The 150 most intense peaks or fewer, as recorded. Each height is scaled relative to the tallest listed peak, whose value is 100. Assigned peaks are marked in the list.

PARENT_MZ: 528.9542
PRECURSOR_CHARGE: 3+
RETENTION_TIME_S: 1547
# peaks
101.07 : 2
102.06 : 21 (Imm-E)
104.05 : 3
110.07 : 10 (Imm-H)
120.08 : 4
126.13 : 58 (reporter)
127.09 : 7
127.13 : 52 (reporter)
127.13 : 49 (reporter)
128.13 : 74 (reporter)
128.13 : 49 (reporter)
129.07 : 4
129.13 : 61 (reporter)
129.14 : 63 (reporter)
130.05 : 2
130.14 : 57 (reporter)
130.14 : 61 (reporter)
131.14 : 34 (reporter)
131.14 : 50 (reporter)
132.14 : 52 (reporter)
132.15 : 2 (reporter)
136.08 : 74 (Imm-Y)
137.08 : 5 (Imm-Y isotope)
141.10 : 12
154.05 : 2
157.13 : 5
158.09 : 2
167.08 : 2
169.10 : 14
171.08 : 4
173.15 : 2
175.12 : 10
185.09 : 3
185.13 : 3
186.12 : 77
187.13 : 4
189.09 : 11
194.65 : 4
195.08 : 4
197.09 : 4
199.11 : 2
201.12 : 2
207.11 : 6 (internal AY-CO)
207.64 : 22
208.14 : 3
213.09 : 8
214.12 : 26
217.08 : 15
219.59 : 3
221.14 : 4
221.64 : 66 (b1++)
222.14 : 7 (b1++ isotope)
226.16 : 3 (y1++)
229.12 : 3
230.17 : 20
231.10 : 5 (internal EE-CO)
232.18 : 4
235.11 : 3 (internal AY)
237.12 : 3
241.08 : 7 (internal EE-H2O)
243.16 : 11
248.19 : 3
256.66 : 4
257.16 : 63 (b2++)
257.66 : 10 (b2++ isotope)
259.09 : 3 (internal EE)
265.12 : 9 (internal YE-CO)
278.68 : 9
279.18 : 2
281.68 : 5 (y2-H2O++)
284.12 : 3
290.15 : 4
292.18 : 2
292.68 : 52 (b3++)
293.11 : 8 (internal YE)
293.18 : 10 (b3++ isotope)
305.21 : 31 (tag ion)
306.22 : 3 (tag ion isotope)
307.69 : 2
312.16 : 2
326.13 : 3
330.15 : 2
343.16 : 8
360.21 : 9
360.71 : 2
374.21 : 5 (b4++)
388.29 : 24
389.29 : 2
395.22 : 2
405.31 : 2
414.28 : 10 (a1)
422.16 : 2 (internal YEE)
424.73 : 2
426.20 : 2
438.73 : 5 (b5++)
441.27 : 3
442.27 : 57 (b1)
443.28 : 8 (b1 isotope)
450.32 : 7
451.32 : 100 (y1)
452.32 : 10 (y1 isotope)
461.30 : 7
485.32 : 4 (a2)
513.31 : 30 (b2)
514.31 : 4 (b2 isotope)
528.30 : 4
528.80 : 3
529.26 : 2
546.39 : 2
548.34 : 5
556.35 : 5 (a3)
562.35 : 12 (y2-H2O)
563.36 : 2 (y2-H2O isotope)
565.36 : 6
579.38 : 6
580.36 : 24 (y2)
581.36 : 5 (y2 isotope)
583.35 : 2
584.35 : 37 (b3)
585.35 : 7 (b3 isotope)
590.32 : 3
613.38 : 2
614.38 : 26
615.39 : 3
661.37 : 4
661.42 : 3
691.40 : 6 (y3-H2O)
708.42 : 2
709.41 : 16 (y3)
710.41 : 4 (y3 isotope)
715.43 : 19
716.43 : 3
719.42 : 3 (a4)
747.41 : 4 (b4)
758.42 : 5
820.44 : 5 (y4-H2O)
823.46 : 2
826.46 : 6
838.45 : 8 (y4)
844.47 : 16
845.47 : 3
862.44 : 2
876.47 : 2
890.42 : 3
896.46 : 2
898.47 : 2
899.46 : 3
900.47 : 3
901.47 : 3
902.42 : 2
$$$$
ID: (+304.21)-HAAYEEEK(+304.21) - 99%
Modifications: a TMTpro tag on the N-terminus and a TMTpro tag on K8; Chemical formula: C58[13C]14H111N13[15N]4O22; Error: -2.1 ppm; Matched intensity: 72%; Bond coverage: 7 of 7; Precursor neutral mass: 1583.841 Da

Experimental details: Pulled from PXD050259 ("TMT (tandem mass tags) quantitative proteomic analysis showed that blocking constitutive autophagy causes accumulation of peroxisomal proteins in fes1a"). This sample is of Arabidopsis thaliana origin. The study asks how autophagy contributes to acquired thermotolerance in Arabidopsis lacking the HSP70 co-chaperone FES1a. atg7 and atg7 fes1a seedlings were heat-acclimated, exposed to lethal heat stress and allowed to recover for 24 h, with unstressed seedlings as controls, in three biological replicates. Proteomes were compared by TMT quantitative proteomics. Sample details: material: seedlings; medium: MS solid medium. Enzymatic digestion was performed using trypsin. Acquisition details: instrument Q Exactive HF, fragmentation HCD.